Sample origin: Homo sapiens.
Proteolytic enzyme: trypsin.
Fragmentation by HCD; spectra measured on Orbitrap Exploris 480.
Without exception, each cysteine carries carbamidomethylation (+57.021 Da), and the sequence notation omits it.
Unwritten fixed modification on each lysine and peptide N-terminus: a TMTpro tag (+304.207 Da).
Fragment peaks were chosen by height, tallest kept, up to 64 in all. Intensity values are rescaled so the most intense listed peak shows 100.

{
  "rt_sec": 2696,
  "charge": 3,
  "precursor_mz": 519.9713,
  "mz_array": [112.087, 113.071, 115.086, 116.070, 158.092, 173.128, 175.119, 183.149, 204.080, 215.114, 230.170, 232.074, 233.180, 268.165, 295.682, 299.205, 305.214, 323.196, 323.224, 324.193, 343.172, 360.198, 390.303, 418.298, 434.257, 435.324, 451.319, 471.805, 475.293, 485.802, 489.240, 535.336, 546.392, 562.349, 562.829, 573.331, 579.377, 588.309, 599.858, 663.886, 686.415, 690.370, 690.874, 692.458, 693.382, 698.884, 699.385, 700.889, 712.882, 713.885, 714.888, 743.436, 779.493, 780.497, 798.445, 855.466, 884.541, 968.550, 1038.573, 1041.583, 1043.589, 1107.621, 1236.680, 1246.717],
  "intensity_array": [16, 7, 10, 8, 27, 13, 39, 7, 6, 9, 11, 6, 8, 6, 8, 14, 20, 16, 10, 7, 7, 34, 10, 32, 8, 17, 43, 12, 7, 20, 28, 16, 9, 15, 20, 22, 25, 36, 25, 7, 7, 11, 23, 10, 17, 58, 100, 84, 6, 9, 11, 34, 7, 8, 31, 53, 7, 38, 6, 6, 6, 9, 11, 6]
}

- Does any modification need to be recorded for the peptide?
  Nope.

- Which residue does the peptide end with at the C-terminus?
  Arginine, written R.

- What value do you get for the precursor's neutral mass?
  1556.892 Da, i.e. (m/z − 1.00728) × 3.

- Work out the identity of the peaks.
  175.119 = y1 | 360.198 = y3 | 489.240 = y4 | 588.309 = y5 | 798.445 = y7 | 855.466 = y8 | 968.550 = y9 | 562.829 = y10²⁺ | 434.257 = b1 | 295.682 = b2²⁺ | 485.802 = b6²⁺ | 535.336 = b7²⁺ | 599.858 = b8²⁺ | 663.886 = b9²⁺ | 158.092 = y1-NH3 | 215.114 = y2-NH3 | 343.172 = y3-NH3 | 1107.621 = y10-NH3 | 573.331 = b2-NH3 | 686.415 = b3-NH3 | 743.436 = b4-NH3 | 268.165 = LGP internal | 112.087 = immonium R-NH3 | 305.214 = tag ion

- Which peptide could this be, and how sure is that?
  ERLGPLVEQGR
Estimated confidence: confident
Other candidates: -

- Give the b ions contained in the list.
  b1, b2, b6, b7, b8 and b9.

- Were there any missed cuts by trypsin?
  The enzyme failed to cut after R2, giving a count of 1.